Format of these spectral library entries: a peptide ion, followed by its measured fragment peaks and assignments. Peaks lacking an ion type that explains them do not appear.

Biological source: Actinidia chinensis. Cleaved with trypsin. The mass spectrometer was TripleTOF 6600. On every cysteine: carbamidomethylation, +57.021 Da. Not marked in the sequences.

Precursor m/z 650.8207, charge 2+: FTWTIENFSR
(120.082 29) [imm F]
(159.091 27) [imm W]
(221.126 22) [a2+]
(249.122 17) [b2+]
(288.130 5) [int. TW]
(409.221 5) [y3+]
(417.192 7) [b3-H2O+]
(517.756 7) [y8-H2O++]
(518.249 12) [y8-NH3++]
(523.258 12) [y4+]
(526.758 15) [y8++]
(631.320 12) [b5-H2O+]
(641.820 24) [prec-H2O++]
(765.387 61) [y6+]
(866.434 73) [y7+]
(1034.509 7) [y8-H2O+]
(1052.520 100) [y8+]
(1153.552 12) [y9+]
Confidence in the match: 99%